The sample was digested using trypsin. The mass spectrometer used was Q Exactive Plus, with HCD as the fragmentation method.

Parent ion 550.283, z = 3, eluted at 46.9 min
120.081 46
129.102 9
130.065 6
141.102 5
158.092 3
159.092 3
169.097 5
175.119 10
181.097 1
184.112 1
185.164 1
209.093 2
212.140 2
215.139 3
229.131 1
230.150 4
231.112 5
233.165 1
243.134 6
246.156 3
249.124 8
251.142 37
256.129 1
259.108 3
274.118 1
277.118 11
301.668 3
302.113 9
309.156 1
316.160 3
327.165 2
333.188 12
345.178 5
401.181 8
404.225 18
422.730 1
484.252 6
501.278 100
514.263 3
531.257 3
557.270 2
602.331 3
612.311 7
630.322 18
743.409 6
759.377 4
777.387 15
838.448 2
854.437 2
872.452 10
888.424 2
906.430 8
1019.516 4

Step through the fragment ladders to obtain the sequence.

Precursor m/z 550.283, charge 3+, neutral mass 1647.827 Da.

The y ladder begins at 19.018 (water plus a proton) and is read from the C-terminus:
y1 175.119: +156.101 = R
y2 246.156: +71.037 = A
y3 333.188: +87.032 = S
y4 404.225: +71.037 = A
y5 501.278: +97.053 = P
y7 777.387: +276.109 = a gap consistent with E + F
y8 906.430: +129.043 = E
Interval from the last y ion to the full peptide (MH+): 742.40 = a gap that this step does not resolve

b ions in order from the N-terminus, measured from a proton (1.007):
b2 230.150: +229.143 = a gap consistent with K + T
b3 345.178: +115.028 = D
b4 531.257: +186.079 = W
b5 630.322: +99.065 = V
b6 743.409: +113.087 = L/I
b7 872.452: +129.043 = E
b8 1019.516: +147.064 = F

From b 1019.516, y 501.278 and the neutral mass: 129.05 = E

What the steps support is (229.143 Da)DWVLEFEPASAR; they leave the rest open. L is written for L/I.

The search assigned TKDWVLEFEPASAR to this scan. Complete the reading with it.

TK accounts for the 229.143 gap (calc. 229.143).
Whole peptide: calculated 1647.826 Da, measured 1647.827.

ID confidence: very strong, 99%
Peak labels:
ion	m/z
y1+	175.119
y2+	246.156
y3+	333.188
y4+	404.225
y5+	501.278
y5++	251.142
y7+	777.387
y8+	906.430
b2+	230.150
b3+	345.178
b4+	531.257
b5+	630.322
b6+	743.409
b7+	872.452
b8+	1019.516
y1-NH3+	158.092
y2-NH3+	229.131
y3-NH3+	316.160
y5-NH3+	484.252
y7-H2O+	759.377
y8-H2O+	888.424
b2-H2O+	212.140
b3-H2O+	327.165
b5-H2O+	612.311
b7-H2O+	854.437
a5+	602.331
internal-PA-CO	141.102
internal-PA	169.097
internal-LE-CO	215.139
internal-LE	243.134
internal-EF-CO	249.124
internal-PAS	256.129
internal-EF-H2O	259.108
internal-DW-CO	274.118
internal-EF	277.118
internal-DW	302.113
internal-DWV	401.181
internal-DWVL	514.263
immonium F	120.081
immonium W	159.092